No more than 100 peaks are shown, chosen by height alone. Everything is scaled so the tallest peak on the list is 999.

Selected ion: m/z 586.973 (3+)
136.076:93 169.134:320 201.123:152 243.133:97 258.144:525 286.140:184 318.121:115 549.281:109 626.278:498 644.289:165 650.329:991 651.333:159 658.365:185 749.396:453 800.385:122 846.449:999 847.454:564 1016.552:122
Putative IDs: {"(cam)-DIEQTVGLPVTLTC(cam)R": "70%"}
What each peak is: 846.449 y7, 650.329 y5, 847.454 y7 iso1, 258.144 a2, 626.278 b5-H2O, 749.396 y6, 286.140 b2, 644.289 b5, 651.333 y5 iso1, 201.123 internal TV, 1016.552 y9, 800.385 b7, 318.121 y2-NH3, 549.281 y4, 243.133 internal IE

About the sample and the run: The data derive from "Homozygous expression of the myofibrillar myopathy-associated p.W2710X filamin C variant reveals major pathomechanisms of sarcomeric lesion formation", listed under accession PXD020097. Species of origin: Mus musculus. The sample: material: soleus muscle fiber sarcoplasm, laser-microdissected; extract: tryptic digest. Digestion: trypsin. Instrument used: Q Exactive.